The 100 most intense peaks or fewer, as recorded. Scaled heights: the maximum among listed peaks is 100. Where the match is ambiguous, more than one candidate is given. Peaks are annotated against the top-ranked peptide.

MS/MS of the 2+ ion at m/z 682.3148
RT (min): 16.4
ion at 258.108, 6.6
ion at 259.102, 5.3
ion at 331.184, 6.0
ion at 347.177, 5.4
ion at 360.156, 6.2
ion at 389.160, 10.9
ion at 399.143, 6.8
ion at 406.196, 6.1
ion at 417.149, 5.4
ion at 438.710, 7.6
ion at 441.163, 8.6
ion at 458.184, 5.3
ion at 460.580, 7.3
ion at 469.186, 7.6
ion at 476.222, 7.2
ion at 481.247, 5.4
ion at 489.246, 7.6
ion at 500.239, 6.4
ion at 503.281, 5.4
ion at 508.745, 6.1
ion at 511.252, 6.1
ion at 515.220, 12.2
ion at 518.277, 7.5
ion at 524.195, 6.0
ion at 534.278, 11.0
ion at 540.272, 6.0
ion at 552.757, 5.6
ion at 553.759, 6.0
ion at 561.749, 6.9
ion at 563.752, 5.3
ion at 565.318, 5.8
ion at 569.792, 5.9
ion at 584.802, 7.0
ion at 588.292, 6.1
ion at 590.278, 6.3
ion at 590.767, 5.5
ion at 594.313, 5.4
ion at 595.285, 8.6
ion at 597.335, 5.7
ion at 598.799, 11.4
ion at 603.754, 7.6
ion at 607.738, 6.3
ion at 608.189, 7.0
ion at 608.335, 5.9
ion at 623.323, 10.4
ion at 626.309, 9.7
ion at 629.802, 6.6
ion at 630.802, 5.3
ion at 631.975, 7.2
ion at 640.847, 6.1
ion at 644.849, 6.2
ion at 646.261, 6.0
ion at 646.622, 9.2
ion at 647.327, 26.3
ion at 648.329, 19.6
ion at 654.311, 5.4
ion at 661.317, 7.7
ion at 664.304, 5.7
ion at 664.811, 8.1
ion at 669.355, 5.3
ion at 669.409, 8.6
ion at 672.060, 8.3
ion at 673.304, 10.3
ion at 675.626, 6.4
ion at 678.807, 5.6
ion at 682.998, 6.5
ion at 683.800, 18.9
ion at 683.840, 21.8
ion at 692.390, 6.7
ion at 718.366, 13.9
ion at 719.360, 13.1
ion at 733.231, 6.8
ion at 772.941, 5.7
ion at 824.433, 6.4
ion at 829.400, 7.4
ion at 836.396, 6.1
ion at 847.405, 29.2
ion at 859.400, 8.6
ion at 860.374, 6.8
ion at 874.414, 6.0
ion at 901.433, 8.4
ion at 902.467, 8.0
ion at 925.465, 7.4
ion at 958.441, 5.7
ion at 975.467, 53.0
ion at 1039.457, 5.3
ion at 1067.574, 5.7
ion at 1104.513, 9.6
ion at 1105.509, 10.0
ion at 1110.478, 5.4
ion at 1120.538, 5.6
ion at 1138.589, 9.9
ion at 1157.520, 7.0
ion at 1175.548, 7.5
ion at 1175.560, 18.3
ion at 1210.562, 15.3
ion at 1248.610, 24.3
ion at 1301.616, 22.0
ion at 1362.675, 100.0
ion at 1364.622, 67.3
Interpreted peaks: b4 389.160; y4 518.277; y9^2 552.757; y11-18^2 629.802; b6 646.261; y5 647.327; y5 M+1 648.329; p-18^2 673.304; y6 718.366; y7-18 829.400; y7 847.405; y8-17 958.441; y8 975.467; y9 1104.513; y9 M+1 1105.509; y10-18 1157.520; y10 1175.548
Peptide call: STAEQEAEELEK
Reliability: 99%
Could also be: n/a
Chemical formula: C55H90N14O26
Monoisotopic mass: 1362.6151 Da
Precursor error: -0.0 ppm
Matched intensity: 23%
Backbone bonds with an ion: 7 of 11
Protein: Targeting protein for Xklp2 (Tpx2, A2APB8)
Taxon: Mus musculus
Neutral mass: 1362.615 Da
Order taken from the database: S1-T2, E9-K12

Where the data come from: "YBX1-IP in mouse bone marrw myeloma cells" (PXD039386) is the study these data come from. Sample origin: Mus musculus. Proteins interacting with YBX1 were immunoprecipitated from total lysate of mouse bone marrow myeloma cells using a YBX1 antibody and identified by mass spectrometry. Experimental condition: material: bone marrow myeloma cells; treatment: immunoprecipitation with anti-YBX1 antibody; extract: YBX1 immunoprecipitate, in-gel trypsin digest. The proteins were cleaved with trypsin. Mass spectrometer: Q Exactive HF. Fragmentation method: CID.